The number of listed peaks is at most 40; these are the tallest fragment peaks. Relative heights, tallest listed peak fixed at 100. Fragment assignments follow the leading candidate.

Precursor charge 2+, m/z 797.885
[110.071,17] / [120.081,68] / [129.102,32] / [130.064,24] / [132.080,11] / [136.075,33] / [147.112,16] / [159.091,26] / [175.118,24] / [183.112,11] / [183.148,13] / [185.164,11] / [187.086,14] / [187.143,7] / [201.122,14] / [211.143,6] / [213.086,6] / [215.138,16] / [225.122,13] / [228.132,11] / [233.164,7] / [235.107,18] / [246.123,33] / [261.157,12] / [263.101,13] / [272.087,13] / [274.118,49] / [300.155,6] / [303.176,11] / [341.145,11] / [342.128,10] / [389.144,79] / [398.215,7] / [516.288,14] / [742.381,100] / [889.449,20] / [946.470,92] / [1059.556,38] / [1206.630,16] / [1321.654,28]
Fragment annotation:
175.118	y1 +R
303.176	y2 +Q
516.288	y4 +NV
742.381	y6 +PE
889.449	y7 +F
946.470	y8 +G
1059.556	y9 +L
1206.630	y10 +F
1321.654	y11 +D
274.118	b2 +SW
389.144	b3 +D
246.123	a2
228.132	int. VQ
233.164	int. FL-CO
235.107	int. DF-CO
261.157	int. FL
263.101	int. DF
341.145	int. PEN
120.081	Imm-F
159.091	Imm-W
Shortlist: {"SWDFLGFPENVQR": "almost certain"}
Mods: none
Formula: C74H103N19O21
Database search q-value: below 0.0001
Precursor neutral mass: 1593.755 Da
Residues the ladder does not order: S1-W2, P8-E9, N10-V11

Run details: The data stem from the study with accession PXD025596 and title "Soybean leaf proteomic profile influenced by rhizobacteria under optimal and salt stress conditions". Source species: Glycine max. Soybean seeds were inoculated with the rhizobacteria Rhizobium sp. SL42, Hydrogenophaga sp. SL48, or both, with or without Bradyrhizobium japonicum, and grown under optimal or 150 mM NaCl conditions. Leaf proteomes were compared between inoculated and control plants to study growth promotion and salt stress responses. Experimental condition: material: leaf; setting: growth chamber, vermiculite; time: 28 days after planting. Digestion of the proteins employed trypsin. Analysis was carried out on Q Exactive HF.